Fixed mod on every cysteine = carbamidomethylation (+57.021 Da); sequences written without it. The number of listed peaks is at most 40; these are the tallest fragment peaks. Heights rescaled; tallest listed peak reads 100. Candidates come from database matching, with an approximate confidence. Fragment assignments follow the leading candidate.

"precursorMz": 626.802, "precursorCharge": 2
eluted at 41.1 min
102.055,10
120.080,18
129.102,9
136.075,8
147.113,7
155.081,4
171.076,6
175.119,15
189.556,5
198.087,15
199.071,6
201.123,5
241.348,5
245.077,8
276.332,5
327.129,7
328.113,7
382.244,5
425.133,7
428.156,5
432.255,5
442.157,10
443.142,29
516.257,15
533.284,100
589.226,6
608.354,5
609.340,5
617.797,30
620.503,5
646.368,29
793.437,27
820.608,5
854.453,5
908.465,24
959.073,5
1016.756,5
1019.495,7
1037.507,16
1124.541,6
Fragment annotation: 175.119 is y1 | 533.284 is y4 | 646.368 is y5 | 793.437 is y6 | 908.465 is y7 | 1037.507 is y8 | 1124.541 is y9 | 516.257 is y4-NH3 | 1019.495 is y8-H2O | 198.087 is b2-H2O | 199.071 is b2-NH3 | 327.129 is b3-H2O | 328.113 is b3-NH3 | 442.157 is b4-H2O | 443.142 is b4-NH3 | 589.226 is b5-H2O | 617.797 is prec-H2O^2 | 245.077 is internal-ED | 102.055 is imm E | 120.080 is imm F
Rank 1: QSEDFLPNFR - 0.99
Elemental formula: C56H81N15O18
Bonds covered: 7 of 9
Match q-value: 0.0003

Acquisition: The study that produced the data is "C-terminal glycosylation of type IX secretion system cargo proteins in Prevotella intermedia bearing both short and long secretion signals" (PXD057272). Species: Prevotella intermedia ATCC 25611 = DSM 20706. Sample details: strain: ATCC 25611; medium: brain-heart infusion and tryptic soy broth with hemin, vitamin K and cysteine; time: 24 h growth. Protein digestion was performed with trypsin. Acquisition instrument: Orbitrap Fusion Lumos.